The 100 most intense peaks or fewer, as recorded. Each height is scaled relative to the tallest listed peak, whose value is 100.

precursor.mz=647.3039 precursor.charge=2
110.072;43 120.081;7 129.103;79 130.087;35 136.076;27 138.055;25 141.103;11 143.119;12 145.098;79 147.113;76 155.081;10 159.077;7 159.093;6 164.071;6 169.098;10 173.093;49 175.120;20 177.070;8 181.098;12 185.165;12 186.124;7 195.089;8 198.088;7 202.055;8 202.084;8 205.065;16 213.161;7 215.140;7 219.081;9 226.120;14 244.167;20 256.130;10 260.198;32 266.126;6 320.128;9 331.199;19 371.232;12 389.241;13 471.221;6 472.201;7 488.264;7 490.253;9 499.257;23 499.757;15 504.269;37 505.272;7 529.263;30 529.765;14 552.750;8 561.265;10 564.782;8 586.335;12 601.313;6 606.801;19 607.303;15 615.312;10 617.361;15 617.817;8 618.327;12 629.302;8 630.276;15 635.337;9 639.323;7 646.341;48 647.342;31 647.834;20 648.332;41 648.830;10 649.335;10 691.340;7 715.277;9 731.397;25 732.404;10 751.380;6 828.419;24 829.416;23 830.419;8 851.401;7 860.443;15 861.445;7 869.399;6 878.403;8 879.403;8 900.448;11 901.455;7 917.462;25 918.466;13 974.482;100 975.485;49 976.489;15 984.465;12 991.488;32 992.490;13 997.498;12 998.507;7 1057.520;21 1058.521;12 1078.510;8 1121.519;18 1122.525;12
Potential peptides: no confident match

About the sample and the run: The proteins underwent trypsin digestion. Spectra were acquired by HCD fragmentation.